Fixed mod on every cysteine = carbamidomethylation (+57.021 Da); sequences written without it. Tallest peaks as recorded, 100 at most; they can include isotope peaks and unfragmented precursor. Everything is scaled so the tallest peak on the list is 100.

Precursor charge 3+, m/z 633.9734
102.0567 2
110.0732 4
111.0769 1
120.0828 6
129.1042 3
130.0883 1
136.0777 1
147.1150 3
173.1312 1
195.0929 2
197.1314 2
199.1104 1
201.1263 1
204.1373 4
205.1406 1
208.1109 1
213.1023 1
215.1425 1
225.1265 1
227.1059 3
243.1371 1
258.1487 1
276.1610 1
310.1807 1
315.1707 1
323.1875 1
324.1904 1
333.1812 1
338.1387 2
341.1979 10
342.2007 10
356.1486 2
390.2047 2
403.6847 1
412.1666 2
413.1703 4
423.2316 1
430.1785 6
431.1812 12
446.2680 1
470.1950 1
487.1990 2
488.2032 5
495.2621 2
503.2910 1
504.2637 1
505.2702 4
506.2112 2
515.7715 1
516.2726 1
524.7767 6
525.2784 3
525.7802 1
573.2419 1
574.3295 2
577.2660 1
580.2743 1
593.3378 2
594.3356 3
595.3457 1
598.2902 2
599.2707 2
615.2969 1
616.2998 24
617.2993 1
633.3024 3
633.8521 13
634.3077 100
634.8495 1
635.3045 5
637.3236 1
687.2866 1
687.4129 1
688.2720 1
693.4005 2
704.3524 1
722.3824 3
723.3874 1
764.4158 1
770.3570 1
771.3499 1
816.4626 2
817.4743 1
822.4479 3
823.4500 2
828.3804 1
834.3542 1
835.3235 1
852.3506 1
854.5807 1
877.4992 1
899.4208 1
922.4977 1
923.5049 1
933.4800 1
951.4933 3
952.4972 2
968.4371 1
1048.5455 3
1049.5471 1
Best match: QM[Oxidation]KDADFPEEVVNAYK
Certainty: 0.99
Modified residues: oxidation on M2
Mass error: +13.8 ppm
Share of listed intensity explained: 18%
Backbone bonds with an ion: 8 of 15
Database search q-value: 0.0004
Protein: Peptidyl-prolyl cis-trans isomerase (BTBSAS_220004, A0A1D2LSK3)
Position in protein: 129-144
Taxon: Brochothrix thermosphacta
Precursor neutral mass: 1898.898 Da
Stretches of unproven order: Q1-F7, N13-A14
Assignments:
- 102.0567: immonium E
- 120.0828: immonium F
- 129.1042: y1-H2O
- 130.0883: y1-NH3
- 136.0777: immonium Y
- 147.1150: y1
- 310.1807: y2
- 315.1707: int. KDA
- 338.1387: int. PEE-H2O
- 356.1486: int. PEE
- 495.2621: y4
- 515.7715: y9-H2O++
- 516.2726: y9-H2O++ isotope
- 524.7767: y9++
- 525.2784: y9++ isotope
- 525.7802: y9++ 2nd isotope
- 573.2419: b5-NH3
- 594.3356: y5
- 687.2866: b6-H2O
- 688.2720: b6-NH3
- 693.4005: y6
- 822.4479: y7
- 823.4500: y7 isotope
- 834.3542: b7-H2O
- 933.4800: y8-H2O
- 951.4933: y8
- 952.4972: y8 isotope
- 1048.5455: y9
- 1049.5471: y9 isotope

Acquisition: Experimental condition: material: bacterial cells; medium: meat simulation medium; time: exponential growth phase. The protein sample was treated with trypsin for digestion. Mass spectrometer: Q Exactive HF-X. Fragmentation method: HCD.